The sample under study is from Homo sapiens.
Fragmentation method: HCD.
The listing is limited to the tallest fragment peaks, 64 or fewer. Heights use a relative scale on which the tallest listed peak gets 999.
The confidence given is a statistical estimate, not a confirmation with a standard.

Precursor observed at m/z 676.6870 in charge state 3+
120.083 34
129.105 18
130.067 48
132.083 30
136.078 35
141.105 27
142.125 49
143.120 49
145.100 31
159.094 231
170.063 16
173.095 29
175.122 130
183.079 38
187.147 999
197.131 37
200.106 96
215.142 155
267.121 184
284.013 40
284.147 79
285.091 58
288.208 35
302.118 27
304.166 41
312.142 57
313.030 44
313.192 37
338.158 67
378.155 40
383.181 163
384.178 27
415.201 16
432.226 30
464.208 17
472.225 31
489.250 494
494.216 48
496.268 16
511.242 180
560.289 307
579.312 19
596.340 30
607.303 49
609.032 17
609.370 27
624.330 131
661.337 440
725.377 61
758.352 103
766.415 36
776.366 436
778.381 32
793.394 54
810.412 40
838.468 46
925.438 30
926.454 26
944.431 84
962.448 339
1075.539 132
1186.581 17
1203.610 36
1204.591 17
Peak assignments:
175.12,y1 +R
304.17,y2 +E
432.23,y3 +Q
489.25,y4 +G
560.29,y5 +A
661.34,y6 +T
776.37,y7 +D
962.45,y8 +W
1075.54,y9 +I
415.20,y3-NH3
472.23,y4-NH3
758.35,y7-H2O
944.43,y8-H2O
145.10,internal-TA-CO
173.10,internal-TA
302.12,internal-WD
159.09,immonium W
Matches:
1. [Carbamyl]-DGIKVRIQIWDTAGQER	99%
Chemical formula: C87H142N28O28
Monoisotopic mass: 2027.0548 Da
Intensity explained: 46%
Backbone bonds with an ion: 9 of 16
Protein: Ras-related protein Rab-15 (RAB15, P59190)
Measured neutral mass: 2027.039 Da
Order not fixed by the main ion series: D1-Q8